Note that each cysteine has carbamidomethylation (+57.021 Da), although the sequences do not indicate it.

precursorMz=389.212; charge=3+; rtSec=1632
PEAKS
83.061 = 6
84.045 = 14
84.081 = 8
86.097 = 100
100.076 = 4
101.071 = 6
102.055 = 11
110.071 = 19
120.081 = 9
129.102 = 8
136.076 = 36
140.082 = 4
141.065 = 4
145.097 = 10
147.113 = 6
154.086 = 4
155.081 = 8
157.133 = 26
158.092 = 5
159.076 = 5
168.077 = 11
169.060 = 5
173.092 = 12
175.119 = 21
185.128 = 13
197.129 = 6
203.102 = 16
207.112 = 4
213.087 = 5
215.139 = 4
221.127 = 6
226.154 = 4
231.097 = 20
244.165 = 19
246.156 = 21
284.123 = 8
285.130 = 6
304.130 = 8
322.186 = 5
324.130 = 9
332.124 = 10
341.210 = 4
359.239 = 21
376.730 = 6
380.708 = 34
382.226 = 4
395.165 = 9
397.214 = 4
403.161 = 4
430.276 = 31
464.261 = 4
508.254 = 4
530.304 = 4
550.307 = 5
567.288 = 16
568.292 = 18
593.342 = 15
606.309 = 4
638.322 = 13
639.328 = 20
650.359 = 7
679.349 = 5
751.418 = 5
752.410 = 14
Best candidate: LATELAGEHPK
Certainty: 99%
PTMs: none
Matched intensity: 36%
Cleavages seen: 5 of 10
Precursor neutral mass: 1164.614 Da
Residues the ladder does not order: L1-A2, T3-L5, G7-H9
Fragment assignments:
  84.045 imm. E-18
  84.081 imm. K-17
  86.097 imm. L/I
  102.055 imm. E
  110.071 imm. H
  129.102 y1-18
  147.113 y1
  157.133 a2
  185.128 b2
  226.154 y2-18
  244.165 y2
  324.130 int(GEH)
  395.165 int(AGEH)
  567.288 y5
  638.322 y6

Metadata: Sample origin: Amycolatopsis mediterranei S699. Recorded for this sample: material: cells. Digestion of the proteins employed trypsin. MS/MS acquired on Q Exactive.